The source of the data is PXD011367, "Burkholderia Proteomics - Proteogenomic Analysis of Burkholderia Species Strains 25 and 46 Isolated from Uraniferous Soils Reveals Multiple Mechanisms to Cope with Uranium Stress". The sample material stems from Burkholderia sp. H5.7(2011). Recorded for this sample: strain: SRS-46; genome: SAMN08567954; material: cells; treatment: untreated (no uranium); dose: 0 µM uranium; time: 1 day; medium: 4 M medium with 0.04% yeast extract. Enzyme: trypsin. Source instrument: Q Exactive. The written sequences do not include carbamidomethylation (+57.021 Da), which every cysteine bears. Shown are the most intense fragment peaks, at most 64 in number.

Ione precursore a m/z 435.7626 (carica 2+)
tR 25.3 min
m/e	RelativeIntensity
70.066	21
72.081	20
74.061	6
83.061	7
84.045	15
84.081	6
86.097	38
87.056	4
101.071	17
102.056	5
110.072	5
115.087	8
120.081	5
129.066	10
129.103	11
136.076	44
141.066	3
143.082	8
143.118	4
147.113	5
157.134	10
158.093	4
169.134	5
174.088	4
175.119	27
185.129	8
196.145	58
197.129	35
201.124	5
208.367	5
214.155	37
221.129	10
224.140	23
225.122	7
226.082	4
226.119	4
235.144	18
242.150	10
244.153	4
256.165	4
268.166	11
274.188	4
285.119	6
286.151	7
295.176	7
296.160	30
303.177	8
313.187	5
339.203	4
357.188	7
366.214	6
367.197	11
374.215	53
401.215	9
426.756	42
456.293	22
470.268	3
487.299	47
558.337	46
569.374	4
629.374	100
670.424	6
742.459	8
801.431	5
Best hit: QLAALAQR
Confidence: 98%
Elemental formula: C37H67N13O11
Theoretical neutral mass: 869.5083 Da
Mass error: +2.7 ppm
Bond coverage: 7 of 7
Ions assigned: 84.045 Imm-Q-NH3; 86.097 Imm-L/I; 101.071 a_1; 115.087 int. AA-CO; 143.082 int. AA; 157.134 int. LA-CO; 158.093 y_1-NH3; 175.119 y_1; 185.129 int. LA; 214.155 a_2; 224.140 b_2-H2O; 225.122 b_2-NH3; 242.150 b_2; 244.153 y_4 2+; 256.165 int. LAA; 286.151 y_2-NH3; 295.176 b_3-H2O; 296.160 b_3-NH3; 303.177 y_2; 313.187 b_3; 357.188 y_3-NH3; 366.214 b_4-H2O; 367.197 b_4-NH3; 374.215 y_3; 426.756 p-H2O 2+; 470.268 y_4-NH3; 487.299 y_4; 558.337 y_5; 629.374 y_6; 742.459 y_7